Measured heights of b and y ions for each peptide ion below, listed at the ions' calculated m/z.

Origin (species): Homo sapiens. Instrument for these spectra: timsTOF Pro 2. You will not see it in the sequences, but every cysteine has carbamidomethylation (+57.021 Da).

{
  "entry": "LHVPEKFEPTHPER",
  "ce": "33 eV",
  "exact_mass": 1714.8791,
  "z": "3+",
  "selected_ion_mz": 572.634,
  "peakList": [[251.150, 100, "b(2)"], [304.162, 5, "y(2)"], [350.219, 48, "b(3)"], [368.690, 71, "y(6)++"], [401.214, 35, "y(3)"], [426.242, 71, "b(7)++"], [433.212, 38, "y(7)++"], [490.764, 68, "b(8)++"], [538.273, 60, "y(4)"], [539.290, 57, "b(9)++"], [570.793, 33, "y(9)++"], [576.314, 35, "b(5)"], [635.315, 46, "y(10)++"], [639.321, 75, "y(5)"], [683.841, 90, "y(11)++"], [704.409, 12, "b(6)"], [733.375, 30, "y(12)++"], [736.374, 92, "y(6)"], [851.477, 38, "b(7)"], [865.416, 34, "y(7)"], [980.520, 34, "b(8)"], [1012.485, 39, "y(8)"], [1140.580, 29, "y(9)"], [1269.622, 39, "y(10)"], [1366.675, 36, "y(11)"]]
}

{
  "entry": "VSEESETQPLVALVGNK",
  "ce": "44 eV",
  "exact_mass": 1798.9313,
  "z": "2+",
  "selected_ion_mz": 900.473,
  "peakList": [[261.156, 40, "y(2)"], [316.150, 25, "b(3)"], [318.177, 65, "y(3)"], [417.246, 100, "y(4)"], [445.193, 22, "b(4)"], [530.330, 43, "y(5)"], [532.225, 51, "b(5)"], [601.367, 56, "y(6)"], [661.268, 38, "b(6)"], [700.435, 38, "y(7)"], [762.315, 31, "b(7)"], [813.519, 18, "y(8)"], [890.374, 57, "b(8)"], [910.572, 69, "y(9)"], [987.427, 36, "b(9)"], [1038.631, 52, "y(10)"], [1100.511, 27, "b(10)"], [1139.678, 43, "y(11)"], [1199.579, 23, "b(11)"], [1268.721, 7, "y(12)"], [1270.616, 36, "b(12)"], [1355.753, 5, "y(13)"], [1383.700, 39, "b(13)"], [1482.769, 34, "b(14)"]]
}

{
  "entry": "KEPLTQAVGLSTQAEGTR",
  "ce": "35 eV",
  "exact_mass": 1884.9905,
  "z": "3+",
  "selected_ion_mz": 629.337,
  "peakList": [[276.167, 61, "y(2)"], [331.167, 82, "y(6)++"], [333.188, 71, "y(3)"], [349.198, 42, "b(6)++"], [462.231, 80, "y(4)"], [468.282, 80, "b(4)"], [481.749, 64, "y(9)++"], [533.268, 100, "y(5)"], [562.819, 83, "b(11)++"], [569.329, 57, "b(5)"], [661.326, 92, "y(6)"], [697.388, 40, "b(6)"], [762.374, 86, "y(7)"], [768.425, 66, "b(7)"], [805.923, 60, "b(16)++"], [849.406, 52, "y(8)"], [867.493, 40, "b(8)"], [924.515, 82, "b(9)"], [962.490, 43, "y(9)"], [1019.512, 48, "y(10)"], [1037.599, 40, "b(10)"], [1118.580, 48, "y(11)"], [1124.631, 27, "b(11)"], [1189.617, 55, "y(12)"]]
}

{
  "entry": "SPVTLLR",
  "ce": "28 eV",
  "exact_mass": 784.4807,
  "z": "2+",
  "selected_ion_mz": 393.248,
  "peakList": [[284.160, 37, "b(3)"], [288.203, 76, "y(2)"], [401.287, 69, "y(3)"], [502.335, 90, "y(4)"], [601.403, 100, "y(5)"], [611.376, 24, "b(6)"], [698.456, 56, "y(6)"]]
}

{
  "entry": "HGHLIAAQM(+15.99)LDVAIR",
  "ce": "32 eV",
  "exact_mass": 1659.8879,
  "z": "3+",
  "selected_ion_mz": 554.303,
  "peakList": [[332.147, 73, "b(3)"], [350.698, 91, "b(7)++"], [359.240, 50, "y(3)"], [417.231, 85, "y(7)++"], [445.231, 66, "b(4)"], [458.309, 100, "y(4)"], [558.315, 90, "b(5)"], [573.336, 31, "y(5)"], [629.352, 39, "b(6)"], [686.420, 51, "y(6)"], [700.389, 76, "b(7)"], [828.448, 62, "b(8)"], [833.455, 25, "y(7)"], [961.514, 32, "y(8)"], [1032.551, 41, "y(9)"], [1203.594, 52, "b(11)"], [1216.672, 49, "y(11)"]]
}

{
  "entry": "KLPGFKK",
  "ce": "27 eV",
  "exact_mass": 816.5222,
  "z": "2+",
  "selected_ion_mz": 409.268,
  "peakList": [[242.186, 41, "b(2)"], [422.276, 72, "y(3)"], [479.298, 71, "y(4)"], [576.350, 100, "y(5)"], [689.434, 99, "y(6)"]]
}

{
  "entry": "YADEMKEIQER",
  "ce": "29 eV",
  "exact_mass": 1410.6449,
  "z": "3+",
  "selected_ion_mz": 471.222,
  "peakList": [[304.162, 36, "y(2)"], [350.135, 19, "b(3)"], [432.220, 46, "y(3)"], [467.245, 37, "y(7)++"], [479.177, 41, "b(4)"], [531.766, 46, "y(8)++"], [545.304, 100, "y(4)"], [589.280, 61, "y(9)++"], [624.798, 77, "y(10)++"], [674.347, 67, "y(5)"], [802.442, 26, "y(6)"], [867.355, 32, "b(7)"], [933.482, 20, "y(7)"], [1062.525, 26, "y(8)"]]
}

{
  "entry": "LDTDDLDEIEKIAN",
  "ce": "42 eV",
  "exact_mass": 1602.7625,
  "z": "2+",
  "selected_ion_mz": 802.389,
  "peakList": [[229.118, 57, "b(2)"], [317.182, 59, "y(3)"], [330.166, 53, "b(3)"], [445.193, 64, "b(4)"], [445.277, 56, "y(4)"], [560.220, 70, "b(5)"], [574.320, 100, "y(5)"], [673.304, 36, "b(6)"], [687.404, 44, "y(6)"], [788.331, 73, "b(7)"], [816.446, 35, "y(7)"], [917.373, 27, "b(8)"], [931.473, 60, "y(8)"], [1030.458, 52, "b(9)"], [1044.557, 47, "y(9)"], [1159.584, 53, "y(10)"], [1274.611, 51, "y(11)"], [1287.595, 53, "b(11)"], [1375.659, 15, "y(12)"], [1400.679, 50, "b(12)"], [1490.686, 21, "y(13)"]]
}

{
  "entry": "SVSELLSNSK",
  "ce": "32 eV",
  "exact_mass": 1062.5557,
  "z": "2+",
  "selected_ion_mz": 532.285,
  "peakList": [[435.220, 32, "y(4)"], [516.266, 100, "b(5)"], [548.304, 63, "y(5)"], [661.388, 74, "y(6)"], [716.383, 86, "b(7)"], [790.430, 56, "y(7)"], [830.425, 29, "b(8)"], [877.463, 85, "y(8)"], [917.457, 47, "b(9)"]]
}

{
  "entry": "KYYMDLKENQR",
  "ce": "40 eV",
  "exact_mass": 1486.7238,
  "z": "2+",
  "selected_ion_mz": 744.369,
  "peakList": [[417.220, 75, "y(3)"], [455.229, 79, "b(3)"], [546.263, 84, "y(4)"], [674.358, 34, "y(5)"], [701.296, 50, "b(5)"], [787.442, 75, "y(6)"], [902.469, 31, "y(7)"], [1033.510, 64, "y(8)"], [1071.518, 68, "b(8)"], [1185.561, 39, "b(9)"], [1196.573, 100, "y(9)"], [1359.636, 50, "y(10)"]]
}

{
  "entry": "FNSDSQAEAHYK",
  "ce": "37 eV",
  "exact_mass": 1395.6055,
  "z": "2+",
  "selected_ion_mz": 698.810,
  "peakList": [[447.235, 92, "y(3)"], [518.272, 67, "y(4)"], [718.352, 39, "y(6)"], [750.305, 100, "b(7)"], [1048.469, 12, "y(9)"], [1135.501, 54, "y(10)"]]
}

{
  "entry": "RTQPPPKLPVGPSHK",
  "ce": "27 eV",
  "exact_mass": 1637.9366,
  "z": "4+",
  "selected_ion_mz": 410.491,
  "peakList": [[284.172, 61, "y(2)"], [386.215, 76, "b(3)"], [468.257, 86, "y(4)"], [508.306, 64, "b(9)++"], [525.278, 31, "y(5)"], [580.320, 100, "b(5)"], [677.373, 48, "b(6)"], [678.393, 51, "b(13)++"], [721.399, 34, "y(7)"], [805.468, 55, "b(7)"], [834.483, 64, "y(8)"], [918.552, 47, "b(8)"]]
}

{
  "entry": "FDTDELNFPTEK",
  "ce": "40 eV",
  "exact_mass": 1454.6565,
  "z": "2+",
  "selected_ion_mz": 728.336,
  "peakList": [[263.103, 65, "b(2)"], [364.150, 57, "b(3)"], [377.203, 78, "y(3)"], [474.256, 61, "y(4)"], [479.177, 6, "b(4)"], [608.220, 40, "b(5)"], [621.324, 79, "y(5)"], [721.304, 35, "b(6)"], [735.367, 100, "y(6)"], [835.347, 38, "b(7)"], [848.451, 13, "y(7)"], [977.494, 50, "y(8)"], [982.415, 6, "b(8)"], [1092.521, 37, "y(9)"], [1193.568, 40, "y(10)"], [1308.595, 47, "y(11)"], [1309.558, 34, "b(11)"]]
}